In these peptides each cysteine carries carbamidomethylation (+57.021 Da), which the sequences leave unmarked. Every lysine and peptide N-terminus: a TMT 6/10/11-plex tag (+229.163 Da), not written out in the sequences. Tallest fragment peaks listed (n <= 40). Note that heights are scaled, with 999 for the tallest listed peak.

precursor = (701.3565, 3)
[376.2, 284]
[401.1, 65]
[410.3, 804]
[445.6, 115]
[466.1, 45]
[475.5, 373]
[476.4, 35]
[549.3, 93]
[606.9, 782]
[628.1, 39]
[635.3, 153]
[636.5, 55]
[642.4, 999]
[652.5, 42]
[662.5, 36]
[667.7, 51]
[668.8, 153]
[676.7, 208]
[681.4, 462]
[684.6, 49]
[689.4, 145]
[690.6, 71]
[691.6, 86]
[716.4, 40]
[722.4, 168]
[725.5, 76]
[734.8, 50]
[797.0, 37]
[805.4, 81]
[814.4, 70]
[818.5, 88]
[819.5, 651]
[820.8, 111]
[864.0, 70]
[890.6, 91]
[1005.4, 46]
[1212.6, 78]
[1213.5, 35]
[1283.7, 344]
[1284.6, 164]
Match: LHQVY[Phospho]FDAPSCVK (99%)
Error: +0.2 ppm
Matched intensity: 77%
Cleavages seen: 7 of 12
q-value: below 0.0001
Protein's organism: Mus musculus
Neutral mass: 2101.048 Da
Residues the ladder does not order: L1-F6
Identified fragments: 642.4 [b8++]; 410.3 [y5++]; 606.9 [b7++]; 819.5 [y5+]; 475.5 [y2+ or b5++]; 1283.7 [b8+]; 376.2 [y1+]; 722.4 [y4+]; 1284.6 [b8+ iso1]; 635.3 [y3+]; 689.4 [b4-H2O+ or y9-H2O++]; 445.6 [y6++]; 549.3 [b6++]; 890.6 [y6+]; 805.4 [b11-H2O++]; 1212.6 [b7+]; 725.5 [b10-H2O++]; 864.0 [b12++]; 814.4 [b11++]; 636.5 [y3+ iso1]; 1005.4 [y7+]; 1213.5 [b7+ iso1]

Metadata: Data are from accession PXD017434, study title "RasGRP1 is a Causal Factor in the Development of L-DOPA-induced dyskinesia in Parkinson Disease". Source organism: Mus musculus. Experimental condition: material: striatum; treatment: L-DOPA; extract: phosphopeptide enrichment (Fe-NTA). The protein sample was treated with trypsin for digestion. Fragmentation was carried out by CID, with Orbitrap Fusion as the instrument. Fragment tolerance: 0.5 m/z.